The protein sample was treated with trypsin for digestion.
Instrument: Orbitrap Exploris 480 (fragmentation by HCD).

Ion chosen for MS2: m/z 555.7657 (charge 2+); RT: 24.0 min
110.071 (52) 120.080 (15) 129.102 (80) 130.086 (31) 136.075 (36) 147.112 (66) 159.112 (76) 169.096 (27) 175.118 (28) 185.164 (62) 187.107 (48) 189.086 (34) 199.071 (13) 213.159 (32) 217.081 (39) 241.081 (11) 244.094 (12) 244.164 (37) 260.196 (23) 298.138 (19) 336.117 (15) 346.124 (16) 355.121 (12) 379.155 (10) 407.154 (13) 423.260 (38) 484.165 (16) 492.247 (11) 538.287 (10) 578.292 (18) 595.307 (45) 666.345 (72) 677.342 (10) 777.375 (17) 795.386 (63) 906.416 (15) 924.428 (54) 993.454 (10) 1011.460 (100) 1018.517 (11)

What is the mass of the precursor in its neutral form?
The expression (m/z − 1.00728) × 2 evaluates to 1109.517 Da.

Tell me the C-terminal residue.
That is lysine (K).

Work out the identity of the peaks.
147.11,y1
260.20,y2
423.26,y3
538.29,y4
595.31,y5
666.35,y6
795.39,y7
924.43,y8
1011.46,y9
187.11,b2
129.10,y1-18
130.09,y1-17
777.38,y7-18
906.42,y8-18
993.45,y9-18
169.10,b2-18
298.14,b3-18
159.11,a2
189.09,int. SE-28
199.07,int. SE-18
217.08,int. SE
244.09,int. AGD
336.12,int. GDY
346.12,int. SEE
407.15,int. AGDY
136.08,imm Y

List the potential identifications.
VSEEAGDYIK - 0.99

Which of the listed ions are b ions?
b2.

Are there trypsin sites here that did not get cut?
No, none.